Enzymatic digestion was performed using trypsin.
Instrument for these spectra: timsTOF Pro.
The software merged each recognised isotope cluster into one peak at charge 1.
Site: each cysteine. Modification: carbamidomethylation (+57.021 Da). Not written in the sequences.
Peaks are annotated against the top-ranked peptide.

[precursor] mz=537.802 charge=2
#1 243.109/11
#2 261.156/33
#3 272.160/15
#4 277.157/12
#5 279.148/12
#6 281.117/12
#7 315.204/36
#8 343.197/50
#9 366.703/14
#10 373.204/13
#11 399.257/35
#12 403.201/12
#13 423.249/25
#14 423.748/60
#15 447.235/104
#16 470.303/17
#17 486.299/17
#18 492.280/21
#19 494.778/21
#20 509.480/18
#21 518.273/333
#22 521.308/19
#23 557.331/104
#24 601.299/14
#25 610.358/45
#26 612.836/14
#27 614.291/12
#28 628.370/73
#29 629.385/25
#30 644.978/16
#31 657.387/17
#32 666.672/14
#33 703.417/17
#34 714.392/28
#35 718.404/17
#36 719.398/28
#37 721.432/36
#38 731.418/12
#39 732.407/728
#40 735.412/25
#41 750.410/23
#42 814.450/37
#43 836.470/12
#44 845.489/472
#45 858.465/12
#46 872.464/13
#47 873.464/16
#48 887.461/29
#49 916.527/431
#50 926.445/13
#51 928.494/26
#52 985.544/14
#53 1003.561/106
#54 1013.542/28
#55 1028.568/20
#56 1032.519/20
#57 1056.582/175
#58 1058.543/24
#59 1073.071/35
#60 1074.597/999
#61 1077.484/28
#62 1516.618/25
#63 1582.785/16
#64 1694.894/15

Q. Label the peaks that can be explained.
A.
| m/z | ion |
|---|---|
| 261.156 | y3 |
| 447.235 | y4 |
| 518.273 | y5 |
| 732.407 | y6 |
| 366.703 | y6^2 |
| 845.489 | y7 |
| 423.249 | y7^2 |
| 916.527 | y8 |
| 1003.561 | y9 |
| 343.197 | b4 |
| 557.331 | b5 |
| 628.370 | b6 |
| 814.450 | b7 |
| 928.494 | b9 |
| 985.544 | y9-H2O |
| 610.358 | b6-H2O |
| 315.204 | a4 |
| 1074.597 | precursor |
| 272.160 | int. SAL |

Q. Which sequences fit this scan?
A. ASALK[+86.0368]AWGGK
Match confidence: 0.90